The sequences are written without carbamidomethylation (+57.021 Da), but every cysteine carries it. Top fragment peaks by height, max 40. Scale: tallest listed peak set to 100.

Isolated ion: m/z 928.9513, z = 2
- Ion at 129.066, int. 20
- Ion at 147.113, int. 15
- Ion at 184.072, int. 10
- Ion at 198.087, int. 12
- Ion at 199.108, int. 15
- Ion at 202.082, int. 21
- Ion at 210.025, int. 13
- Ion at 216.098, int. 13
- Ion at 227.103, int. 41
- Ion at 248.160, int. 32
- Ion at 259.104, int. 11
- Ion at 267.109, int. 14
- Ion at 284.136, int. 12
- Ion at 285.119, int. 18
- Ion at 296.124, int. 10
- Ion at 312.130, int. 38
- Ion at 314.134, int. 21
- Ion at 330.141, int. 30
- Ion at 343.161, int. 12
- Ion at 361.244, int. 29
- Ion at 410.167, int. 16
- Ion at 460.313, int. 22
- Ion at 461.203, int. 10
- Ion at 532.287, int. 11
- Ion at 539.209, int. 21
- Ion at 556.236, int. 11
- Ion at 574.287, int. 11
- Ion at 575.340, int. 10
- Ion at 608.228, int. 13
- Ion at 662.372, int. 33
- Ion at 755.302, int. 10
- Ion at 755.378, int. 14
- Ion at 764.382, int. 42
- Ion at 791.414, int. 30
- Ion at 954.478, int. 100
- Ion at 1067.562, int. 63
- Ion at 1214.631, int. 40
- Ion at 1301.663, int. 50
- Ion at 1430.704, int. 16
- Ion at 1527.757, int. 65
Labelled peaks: 147.113 is y1 +K, 248.160 is y2 +T, 361.244 is y3 +L, 460.313 is y4 +V, 575.340 is y5 +D, 662.372 is y6 +S, 791.414 is y7 +E, 954.478 is y8 +Y, 1067.562 is y9 +I, 1214.631 is y10 +F, 1301.663 is y11 +S, 1430.704 is y12 +E, 1527.757 is y13 +P, 764.382 is y13++, 129.066 is b2 +AG, 216.098 is b3 +S, 330.141 is b4 +N, 556.236 is b6 +PE, 755.378 is y13-H2O++, 198.087 is b3-H2O, 312.130 is b4-H2O, 410.167 is b5-NH3, 539.209 is b6-NH3, 184.072 is int. SN-H2O, 199.108 is int. PE-CO, 202.082 is int. SN, 227.103 is int. PE, 259.104 is int. GSN, 296.124 is int. PES-H2O, 314.134 is int. PES, 461.203 is int. PESF, 574.287 is int. PESFI
Rank 1: AGSNPESFIYESDVLTK (prob. 0.99)
Mods: none | Monoisotopic mass: 1855.8840 Da | Precursor error: +2.2 ppm | Matched intensity: 89% | Bond coverage: 15 of 16 | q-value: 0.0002 | Protein match: Nicotinamide-nucleotide adenylyltransferase (PLOB_00030395, A0ABN8NWR3) | Residues: 192-208 | Taxon: Porites lobata | Residues the ladder does not order: A1-G2

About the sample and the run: The sample originates from Porites lobata. Conditions of this sample: material: coral fragment; extract: host S9 post-mitochondrial protein fraction, tryptic digest. For digestion, trypsin was used. Peptides were fragmented with HCD and the spectra were recorded on Q Exactive.